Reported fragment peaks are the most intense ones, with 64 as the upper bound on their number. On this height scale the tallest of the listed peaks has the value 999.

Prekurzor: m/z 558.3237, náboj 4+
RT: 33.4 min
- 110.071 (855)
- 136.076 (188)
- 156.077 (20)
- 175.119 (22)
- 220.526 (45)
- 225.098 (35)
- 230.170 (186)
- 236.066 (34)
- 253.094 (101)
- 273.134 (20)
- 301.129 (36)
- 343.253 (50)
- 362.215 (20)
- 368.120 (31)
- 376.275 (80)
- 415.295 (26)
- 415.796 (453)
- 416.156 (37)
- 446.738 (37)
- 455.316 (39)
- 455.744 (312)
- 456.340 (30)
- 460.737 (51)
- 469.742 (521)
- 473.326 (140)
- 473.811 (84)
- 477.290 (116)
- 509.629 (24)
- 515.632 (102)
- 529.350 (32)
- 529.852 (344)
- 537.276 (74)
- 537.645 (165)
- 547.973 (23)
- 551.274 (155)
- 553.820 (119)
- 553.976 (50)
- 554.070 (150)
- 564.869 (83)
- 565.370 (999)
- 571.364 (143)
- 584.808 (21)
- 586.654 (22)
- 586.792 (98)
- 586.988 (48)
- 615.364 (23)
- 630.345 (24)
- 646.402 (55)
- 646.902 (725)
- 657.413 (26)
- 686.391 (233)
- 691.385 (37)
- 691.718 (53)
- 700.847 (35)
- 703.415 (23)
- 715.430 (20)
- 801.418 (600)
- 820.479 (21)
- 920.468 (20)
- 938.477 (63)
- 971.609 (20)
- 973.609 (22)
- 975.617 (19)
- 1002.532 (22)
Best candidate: (tmt)-ILDDDHYALDK(tmt)PK(tmt)
Confidence in the match: 0.99
Mods: a TMT 6/10/11-plex tag on the N-terminus, a TMT 6/10/11-plex tag on K11 and a TMT 6/10/11-plex tag on K13 | Formula: C93[13C]12H167N20[15N]3O29 | Intensity explained: 83% | Bond coverage: 11 of 12 | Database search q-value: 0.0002 | Source protein: Lon protease (lon, A0ABX6NC79) | Organism: Oceanidesulfovibrio marinus | Observed mass: 2229.266 Da | Order taken from the database: L9-D10
Peak identities:
* 110.07 = Imm-H
* 136.08 = Imm-Y
* 225.10 = int DH-CO
* 230.17 = cleaved tag
* 253.09 = int DH
* 273.13 = int HY-CO
* 301.13 = int HY
* 343.25 = b1
* 368.12 = int DDH
* 376.28 = y1
* 415.80 = y3^2
* 416.16 = int DHY
* 455.32 = y2-H2O
* 456.34 = b2
* 460.74 = b6-H2O^2
* 469.74 = b6^2
* 473.33 = y2
* 477.29 = y8^3
* 515.63 = y9^3
* 529.85 = y5^2
* 551.27 = b7^2
* 553.82 = parent-H2O^4
* 553.98 = y10^3
* 554.07 = parent-NH3^4
* 565.37 = y6^2
* 571.36 = b3
* 586.65 = b11^3
* 586.79 = b8^2
* 646.90 = y7^2
* 657.41 = int ALDK(tmt)
* 686.39 = b4
* 700.85 = b10^2
* 715.43 = y8^2
* 801.42 = b5
* 920.47 = b6-H2O
* 938.48 = b6

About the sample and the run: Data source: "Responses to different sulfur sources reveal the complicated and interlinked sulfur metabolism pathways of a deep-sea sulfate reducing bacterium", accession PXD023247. Source organism: Oceanidesulfovibrio marinus. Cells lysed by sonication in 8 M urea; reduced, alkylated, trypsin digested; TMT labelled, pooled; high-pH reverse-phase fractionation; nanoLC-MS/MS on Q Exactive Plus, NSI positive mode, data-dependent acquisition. Conditions of this sample: run type: fraction series; strain: CS1; material: cells. Protease: trypsin. MS instrument: Q Exactive Plus | fragmentation: HCD.